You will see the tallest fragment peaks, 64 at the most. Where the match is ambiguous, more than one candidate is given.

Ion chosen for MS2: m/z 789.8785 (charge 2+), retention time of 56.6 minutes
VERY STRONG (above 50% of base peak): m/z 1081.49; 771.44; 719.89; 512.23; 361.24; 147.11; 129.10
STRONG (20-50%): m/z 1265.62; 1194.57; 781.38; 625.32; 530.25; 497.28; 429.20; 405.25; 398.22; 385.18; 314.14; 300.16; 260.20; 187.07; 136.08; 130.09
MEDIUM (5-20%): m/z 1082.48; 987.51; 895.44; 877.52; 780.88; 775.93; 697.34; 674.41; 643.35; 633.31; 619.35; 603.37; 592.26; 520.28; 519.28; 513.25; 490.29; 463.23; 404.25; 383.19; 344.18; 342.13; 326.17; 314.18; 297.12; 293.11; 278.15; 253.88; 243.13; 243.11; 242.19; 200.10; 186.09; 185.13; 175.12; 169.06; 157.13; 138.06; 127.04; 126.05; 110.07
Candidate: ANQALGERFPGC[+57.0215]MK (confidence 99%)
Modifications: carbamidomethylation on C12
Error: -1.2 ppm
Explained intensity: 39%
Cleavages seen: 8 of 13
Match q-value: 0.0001
Protein: phosphoenolpyruvate carboxykinase (GTP) (NEMVEDRAFT_v1g103590, A7S418)
Protein positions: 119-132
Organism: Nematostella vectensis
Measured neutral mass: 1577.742 Da
Order taken from the database: A1-N2, G6-E7, R8-F9, P10-C12
Ions assigned: y1-H2O+ = 129.10, y1+ = 147.11, y9+ = 1081.49, y10+ = 1194.57, internal-LGE = 300.16, y1-NH3+ = 130.09, b3+ = 314.14, b4+ = 385.18, precursor-NH3++ = 781.38, y11+ = 1265.62, y11++ = 633.31, b3-NH3+ = 297.12, b9+ = 987.51, b2+ = 186.09, y5+ = 592.26, precursor-H2O++ = 780.88, y12++ = 697.34, y2+ = 278.15, y7+ = 895.44, b2-NH3+ = 169.06

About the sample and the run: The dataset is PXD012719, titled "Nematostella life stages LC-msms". Species: Nematostella vectensis. Proteins were digested with trypsin. Fragmentation was carried out by HCD, with Q Exactive as the instrument.